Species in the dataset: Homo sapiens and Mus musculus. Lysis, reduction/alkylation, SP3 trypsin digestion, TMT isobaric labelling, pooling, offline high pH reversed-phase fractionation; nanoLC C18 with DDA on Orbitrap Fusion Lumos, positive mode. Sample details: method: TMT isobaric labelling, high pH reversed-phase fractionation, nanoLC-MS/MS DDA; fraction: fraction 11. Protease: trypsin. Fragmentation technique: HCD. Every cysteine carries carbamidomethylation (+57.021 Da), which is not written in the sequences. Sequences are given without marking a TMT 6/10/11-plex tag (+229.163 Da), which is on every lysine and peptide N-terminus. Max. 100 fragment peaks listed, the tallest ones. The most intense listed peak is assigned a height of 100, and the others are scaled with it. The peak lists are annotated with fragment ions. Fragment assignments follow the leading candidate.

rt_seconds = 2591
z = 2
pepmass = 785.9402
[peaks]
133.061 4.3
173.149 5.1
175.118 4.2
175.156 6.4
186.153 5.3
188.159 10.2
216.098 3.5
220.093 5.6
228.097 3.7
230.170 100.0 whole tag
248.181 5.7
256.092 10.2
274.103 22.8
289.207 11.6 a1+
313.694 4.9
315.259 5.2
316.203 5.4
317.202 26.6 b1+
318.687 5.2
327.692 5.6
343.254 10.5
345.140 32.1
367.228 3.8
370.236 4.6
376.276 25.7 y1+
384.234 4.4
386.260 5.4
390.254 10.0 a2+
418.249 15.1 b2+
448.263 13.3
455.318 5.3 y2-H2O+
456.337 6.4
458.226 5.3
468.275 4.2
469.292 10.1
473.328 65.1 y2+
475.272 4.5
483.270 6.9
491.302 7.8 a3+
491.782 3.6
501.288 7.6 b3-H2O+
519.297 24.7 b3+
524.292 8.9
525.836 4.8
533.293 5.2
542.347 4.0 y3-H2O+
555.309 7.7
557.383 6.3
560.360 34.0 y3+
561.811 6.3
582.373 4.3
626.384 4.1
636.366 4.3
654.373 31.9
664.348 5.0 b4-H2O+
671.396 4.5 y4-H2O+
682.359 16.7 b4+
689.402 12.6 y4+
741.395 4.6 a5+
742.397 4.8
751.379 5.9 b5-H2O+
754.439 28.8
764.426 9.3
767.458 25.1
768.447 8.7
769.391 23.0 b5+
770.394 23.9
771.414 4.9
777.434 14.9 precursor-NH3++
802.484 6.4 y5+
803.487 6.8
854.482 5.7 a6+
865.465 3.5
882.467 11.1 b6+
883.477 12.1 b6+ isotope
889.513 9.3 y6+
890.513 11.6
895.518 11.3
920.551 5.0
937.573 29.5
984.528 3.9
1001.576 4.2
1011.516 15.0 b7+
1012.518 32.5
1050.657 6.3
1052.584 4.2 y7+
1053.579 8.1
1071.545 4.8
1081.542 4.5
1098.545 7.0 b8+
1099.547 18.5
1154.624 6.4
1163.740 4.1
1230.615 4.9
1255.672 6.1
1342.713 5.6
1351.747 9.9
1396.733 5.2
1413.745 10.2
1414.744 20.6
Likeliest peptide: STTYSLESPK
Certainty: 0.99
Modifications: only the fixed ones | Calculated mass: 1569.8656 Da | Intensity explained: 44%